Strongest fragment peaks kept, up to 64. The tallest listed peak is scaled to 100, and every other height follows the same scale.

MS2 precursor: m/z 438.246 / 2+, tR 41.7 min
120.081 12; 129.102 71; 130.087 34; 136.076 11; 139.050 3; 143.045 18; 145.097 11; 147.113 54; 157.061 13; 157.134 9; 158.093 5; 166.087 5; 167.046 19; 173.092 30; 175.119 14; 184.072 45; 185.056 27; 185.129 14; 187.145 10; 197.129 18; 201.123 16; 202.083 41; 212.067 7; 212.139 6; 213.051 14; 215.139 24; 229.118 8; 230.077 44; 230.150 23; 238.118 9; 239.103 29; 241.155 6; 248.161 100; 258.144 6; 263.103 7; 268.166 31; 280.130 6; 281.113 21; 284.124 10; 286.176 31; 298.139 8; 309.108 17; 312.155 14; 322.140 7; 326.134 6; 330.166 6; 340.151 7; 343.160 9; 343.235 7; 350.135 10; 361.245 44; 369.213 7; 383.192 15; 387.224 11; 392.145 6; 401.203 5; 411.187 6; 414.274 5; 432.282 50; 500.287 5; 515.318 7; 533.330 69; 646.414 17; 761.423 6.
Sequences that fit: {"NDLTALTK": "confident"}
Modified residues: none | Chemical formula: C37H66N10O14 | Calculated mass: 874.4760 Da | Cleavages seen: 6 of 7 | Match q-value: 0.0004 | Source protein: Uncharacterized protein (TDE_2708, Q73J68) | Location: 268-275 | Observed mass: 874.477 Da | Order not fixed by the main ion series: N1-D2
Matched peaks:
mz,ion
248.161,y2
129.102,y1-H2O
533.330,y5
147.113,y1
432.282,y4
230.077,b2
361.245,y3
202.083,a2
130.087,y1-NH3
268.166,LTA-H2O internal
286.176,LTA internal
173.092,TA internal
215.139,LT internal
230.150,y2-H2O
197.129,LT-H2O internal
646.414,y6
201.123,DL-CO internal
312.155,DLT-H2O internal
213.051,b2-NH3
185.129,AL internal
145.097,TA-CO internal
387.224,TALT internal
187.145,LT-CO internal
343.160,b3
157.134,AL-CO internal
229.118,DL internal
515.318,y5-H2O
343.235,y3-H2O
212.067,b2-H2O
326.134,b3-NH3
330.166,DLT internal
414.274,y4-H2O
401.203,DLTA internal

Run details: Organism of origin: Treponema denticola ATCC 35405. Experimental condition: strain: ATCC 35405. Protease used: trypsin. MS/MS on Q Exactive, fragmentation by HCD.